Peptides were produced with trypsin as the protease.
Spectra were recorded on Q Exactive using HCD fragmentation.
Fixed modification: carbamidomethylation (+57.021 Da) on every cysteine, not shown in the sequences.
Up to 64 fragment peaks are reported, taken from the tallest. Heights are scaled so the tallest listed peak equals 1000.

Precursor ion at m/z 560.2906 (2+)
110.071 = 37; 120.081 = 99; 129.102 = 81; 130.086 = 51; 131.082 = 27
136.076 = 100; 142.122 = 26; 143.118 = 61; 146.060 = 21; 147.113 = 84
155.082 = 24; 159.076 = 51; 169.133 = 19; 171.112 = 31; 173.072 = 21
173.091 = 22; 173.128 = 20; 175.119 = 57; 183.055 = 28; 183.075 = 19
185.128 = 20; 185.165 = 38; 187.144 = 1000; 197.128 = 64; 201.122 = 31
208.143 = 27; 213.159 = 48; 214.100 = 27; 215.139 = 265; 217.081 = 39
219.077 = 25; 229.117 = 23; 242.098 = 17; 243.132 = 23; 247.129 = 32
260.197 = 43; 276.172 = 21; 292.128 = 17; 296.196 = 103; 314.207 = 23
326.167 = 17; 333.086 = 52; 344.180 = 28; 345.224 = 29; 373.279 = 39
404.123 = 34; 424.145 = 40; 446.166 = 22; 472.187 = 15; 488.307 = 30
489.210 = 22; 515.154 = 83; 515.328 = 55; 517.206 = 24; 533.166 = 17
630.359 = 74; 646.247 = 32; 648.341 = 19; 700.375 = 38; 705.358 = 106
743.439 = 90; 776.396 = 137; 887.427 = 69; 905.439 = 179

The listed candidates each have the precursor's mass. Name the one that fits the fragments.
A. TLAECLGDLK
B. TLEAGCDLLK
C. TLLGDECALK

Answer: B
Ion matches (b and y): 5 for A, 10 for B and 4 for C.

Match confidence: high
Ions assigned: 129.10 y1-H2O, 130.09 y1-NH3, 147.11 y1, 187.14 a2, 197.13 b2-H2O, 201.12 internal DL-CO, 215.14 b2, 229.12 internal DL, 243.13 internal LE, 260.20 y2, 326.17 b3-H2O, 333.09 internal GCD, 344.18 b3, 373.28 y3, 404.12 internal AGCD, 446.17 internal GCDL, 488.31 y4, 648.34 y5, 705.36 y6, 776.40 y7, 887.43 y8-H2O, 905.44 y8